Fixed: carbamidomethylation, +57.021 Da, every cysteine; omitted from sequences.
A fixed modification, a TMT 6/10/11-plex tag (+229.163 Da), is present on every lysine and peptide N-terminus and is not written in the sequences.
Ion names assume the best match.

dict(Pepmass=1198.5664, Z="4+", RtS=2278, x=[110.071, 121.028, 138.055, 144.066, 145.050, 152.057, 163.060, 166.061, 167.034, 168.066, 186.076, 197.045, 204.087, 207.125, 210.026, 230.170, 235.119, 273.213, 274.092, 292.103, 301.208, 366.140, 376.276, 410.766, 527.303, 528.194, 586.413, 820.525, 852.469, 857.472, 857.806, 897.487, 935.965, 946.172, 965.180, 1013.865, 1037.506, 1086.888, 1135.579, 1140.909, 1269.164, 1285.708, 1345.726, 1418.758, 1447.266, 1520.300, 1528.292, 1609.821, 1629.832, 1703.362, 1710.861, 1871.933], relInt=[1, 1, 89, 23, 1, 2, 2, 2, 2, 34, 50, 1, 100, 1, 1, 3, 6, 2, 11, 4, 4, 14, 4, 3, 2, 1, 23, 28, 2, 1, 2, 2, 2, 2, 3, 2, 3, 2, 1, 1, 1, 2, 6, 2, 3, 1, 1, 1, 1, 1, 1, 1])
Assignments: y1 +K at 376.276, y3 +PI at 586.413, y5 +PH at 820.525, y5++ at 410.766, b1 +A at 301.208, b3 +PE at 527.303, b6 +PVE at 852.469, a1 at 273.213, oxonium HexNAc fragment at 138.055, oxonium HexNAc fragment at 144.066, oxonium HexNAc-2H2O at 168.066, oxonium HexNAc-H2O at 186.076, oxonium HexNAc at 204.087, oxonium NeuAc-H2O at 274.092, oxonium NeuAc at 292.103, oxonium HexHexNAc at 366.140, oxonium Hex2HexNAc at 528.194, Y1+++ at 897.487, Y1+Fuc+++ at 946.172, Y2+++ at 965.180, Y2+Fuc+++ at 1013.865, Y1++ at 1345.726, Y1+Fuc++ at 1418.758, Y2++ at 1447.266, Y2+Fuc++ at 1520.300, Y3++ at 1528.292, internal PH-CO at 207.125, internal PH at 235.119, imm(H) at 110.071, tag ion at 230.170
Leading candidate: APEPVEIRENSTDPHPIK, glycosylated (about 2304 Da of glycan, composition uncertain) [very likely]
Observed mass: 4790.236 Da

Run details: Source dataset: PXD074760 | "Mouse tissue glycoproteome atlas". The sample under study is from Mus musculus. Recorded for this sample: strain: C57BL/6N; material: small intestine; extract: glycopeptide enriched (ZIC-HILIC); sex: 5 male and 5 female mice plus pooled reference in one TMT set. Proteins were proteolysed with trypsin. The spectra come from Orbitrap Exploris 240, and fragmentation was by HCD.